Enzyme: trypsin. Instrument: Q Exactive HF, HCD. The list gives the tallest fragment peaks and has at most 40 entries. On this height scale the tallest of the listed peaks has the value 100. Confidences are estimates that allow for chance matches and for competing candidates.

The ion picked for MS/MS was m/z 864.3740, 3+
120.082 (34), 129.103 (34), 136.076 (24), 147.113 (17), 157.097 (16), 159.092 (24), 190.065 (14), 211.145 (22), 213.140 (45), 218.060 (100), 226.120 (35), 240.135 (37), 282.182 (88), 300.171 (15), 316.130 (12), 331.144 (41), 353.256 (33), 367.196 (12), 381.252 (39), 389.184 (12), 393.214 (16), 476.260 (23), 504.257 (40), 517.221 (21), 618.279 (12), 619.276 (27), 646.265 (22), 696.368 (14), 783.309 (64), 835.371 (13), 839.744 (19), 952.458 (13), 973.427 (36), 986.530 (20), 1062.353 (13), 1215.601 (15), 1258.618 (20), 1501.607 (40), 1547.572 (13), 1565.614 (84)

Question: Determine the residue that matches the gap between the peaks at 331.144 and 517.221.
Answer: Here the gap is 186.077, a match for tryptophan (W) with its residue mass of 186.079.

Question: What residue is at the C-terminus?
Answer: K = lysine.

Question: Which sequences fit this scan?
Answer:
1. GC(+57.02)IWEPLAVPM(+15.99)C(+57.02)YYSEN(+0.98)HGYK - fairly high
2. GC(+57.02)IWEPLAVP(+15.99)MC(+57.02)YYSEN(+0.98)HGYK - very low

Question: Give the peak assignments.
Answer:
129.10 → y1-H2O
136.08 → immonium Y
147.11 → y1
159.09 → immonium W
190.07 → a2
211.15 → int PL
218.06 → b2
282.18 → int PLA
300.17 → int IW
316.13 → int WE
331.14 → b3
367.20 → y3
381.25 → int PLAV
504.26 → y4
517.22 → b4
619.28 → y5
646.27 → b5
783.31 → y12++
835.37 → y7
973.43 → y16++
1501.61 → y12-CH4SO
1547.57 → y12-H2O
1565.61 → y12

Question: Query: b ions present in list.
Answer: b2, b3, b4 and b5.